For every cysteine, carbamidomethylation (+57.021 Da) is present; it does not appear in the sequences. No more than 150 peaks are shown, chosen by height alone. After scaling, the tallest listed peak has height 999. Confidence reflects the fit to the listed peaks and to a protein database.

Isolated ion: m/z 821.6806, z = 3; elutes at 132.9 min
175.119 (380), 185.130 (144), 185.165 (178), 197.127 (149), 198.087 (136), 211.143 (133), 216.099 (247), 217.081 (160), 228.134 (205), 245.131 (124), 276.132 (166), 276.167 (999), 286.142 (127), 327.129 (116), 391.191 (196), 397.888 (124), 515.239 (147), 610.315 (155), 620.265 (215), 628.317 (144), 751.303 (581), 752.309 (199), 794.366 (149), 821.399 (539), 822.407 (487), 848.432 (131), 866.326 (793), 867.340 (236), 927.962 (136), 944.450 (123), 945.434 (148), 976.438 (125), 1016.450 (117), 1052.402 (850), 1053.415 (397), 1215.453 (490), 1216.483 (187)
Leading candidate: NTEGLLMTDSWYWDMNDDTR
Match confidence: firm, 99%
PTMs: none | Formula: C105H151N27O38S2 | Precursor error: +1.8 ppm | Cleavages seen: 11 of 19 | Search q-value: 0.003 | Species: Cupriavidus metallidurans | Neutral mass: 2462.020 Da | Order not shown by the fragments: N1-T2, E3-L5, M7-W11, N16-D17
Peak annotations:
175.12 y1
198.09 b2-18
216.10 b2
217.08 internal TD
245.13 internal LM
276.17 y2
327.13 b3-18
391.19 y3
515.24 b5
610.32 b6-18
620.27 y5
628.32 b6
751.30 y6
752.31 y6 isotope
866.33 y7
1052.40 y8
1053.42 y8 isotope
1215.45 y9

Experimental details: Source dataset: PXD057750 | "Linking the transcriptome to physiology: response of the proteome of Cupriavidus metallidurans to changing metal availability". Species sampled: Cupriavidus metallidurans CH34. Experimental condition: medium: Tris-buffered mineral salt medium with sodium gluconate. The protease here was trypsin. Which instrument and fragmentation? Orbitrap Exploris 480 and HCD.